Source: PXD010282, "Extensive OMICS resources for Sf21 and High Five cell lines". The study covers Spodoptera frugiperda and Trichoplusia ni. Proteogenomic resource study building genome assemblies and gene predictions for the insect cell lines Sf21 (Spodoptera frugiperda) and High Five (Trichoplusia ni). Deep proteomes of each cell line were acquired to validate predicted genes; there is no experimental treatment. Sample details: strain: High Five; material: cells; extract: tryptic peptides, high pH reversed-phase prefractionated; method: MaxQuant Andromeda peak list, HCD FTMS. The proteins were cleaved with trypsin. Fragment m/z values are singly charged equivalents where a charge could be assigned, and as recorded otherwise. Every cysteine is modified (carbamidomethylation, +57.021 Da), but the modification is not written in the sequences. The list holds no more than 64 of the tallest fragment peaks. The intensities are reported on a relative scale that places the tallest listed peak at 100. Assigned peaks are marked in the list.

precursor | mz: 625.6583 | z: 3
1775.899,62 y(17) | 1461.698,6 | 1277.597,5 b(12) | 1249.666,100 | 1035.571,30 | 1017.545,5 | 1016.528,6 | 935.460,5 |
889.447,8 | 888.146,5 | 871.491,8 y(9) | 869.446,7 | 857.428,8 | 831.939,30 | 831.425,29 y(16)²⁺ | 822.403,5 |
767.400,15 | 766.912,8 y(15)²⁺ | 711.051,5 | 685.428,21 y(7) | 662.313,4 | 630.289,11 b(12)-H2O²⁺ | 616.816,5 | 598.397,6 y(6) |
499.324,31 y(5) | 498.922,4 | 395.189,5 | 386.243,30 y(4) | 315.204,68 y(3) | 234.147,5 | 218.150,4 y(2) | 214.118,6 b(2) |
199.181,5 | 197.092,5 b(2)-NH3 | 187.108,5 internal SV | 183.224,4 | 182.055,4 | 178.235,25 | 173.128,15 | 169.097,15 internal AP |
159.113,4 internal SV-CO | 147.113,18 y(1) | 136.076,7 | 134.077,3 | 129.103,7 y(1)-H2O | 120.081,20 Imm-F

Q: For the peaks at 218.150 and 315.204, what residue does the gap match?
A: The separation is 97.054, consistent with proline (P) at residue mass 97.053.

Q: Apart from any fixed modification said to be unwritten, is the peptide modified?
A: None.

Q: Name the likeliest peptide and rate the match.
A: VNESRPSSFGESVIAPAK
P(correct): 99%

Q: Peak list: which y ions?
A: y1, y2, y3, y4, y5, y6, y7, y9, y15, y16 and y17.